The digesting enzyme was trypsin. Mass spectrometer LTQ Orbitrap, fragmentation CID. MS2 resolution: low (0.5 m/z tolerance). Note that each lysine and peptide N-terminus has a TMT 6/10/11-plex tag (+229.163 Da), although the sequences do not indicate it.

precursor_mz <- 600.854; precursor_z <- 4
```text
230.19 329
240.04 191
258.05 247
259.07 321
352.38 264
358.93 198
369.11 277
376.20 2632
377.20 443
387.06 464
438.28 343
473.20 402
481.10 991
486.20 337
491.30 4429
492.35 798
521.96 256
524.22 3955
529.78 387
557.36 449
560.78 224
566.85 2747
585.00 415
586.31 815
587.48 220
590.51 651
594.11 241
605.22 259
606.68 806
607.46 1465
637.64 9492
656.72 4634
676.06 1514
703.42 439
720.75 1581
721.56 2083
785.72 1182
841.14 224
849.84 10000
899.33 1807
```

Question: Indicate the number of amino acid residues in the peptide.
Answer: Its length is 15 residues.

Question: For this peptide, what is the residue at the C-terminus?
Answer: K, lysine.

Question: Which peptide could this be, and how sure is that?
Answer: KEPTQAVVEEQVLDK
P(correct): 99%

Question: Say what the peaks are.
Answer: y4(2+) (352.38), y1 (376.20), y1 M+1 (377.20), y2-H2O (473.20), y6(2+) (481.10), y2 (491.30), y2 M+1 (492.35), b5(2+) (521.96), b6(2+) (557.36), b7(2+) (606.68), b8(2+) (656.72), y4 (703.42), b9(2+) (720.75), b11(2+) (849.84), b12(2+) (899.33)

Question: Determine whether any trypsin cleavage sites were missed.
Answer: 1; cleavage was missed after K1.

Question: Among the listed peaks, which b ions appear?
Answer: b5, b6, b7, b8, b9, b11 and b12.

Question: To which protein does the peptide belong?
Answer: Band 4.1-like protein 2 (EPB41L2, O43491), residues 100 to 114.

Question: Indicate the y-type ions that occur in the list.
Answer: y1, y2, y4 and y6.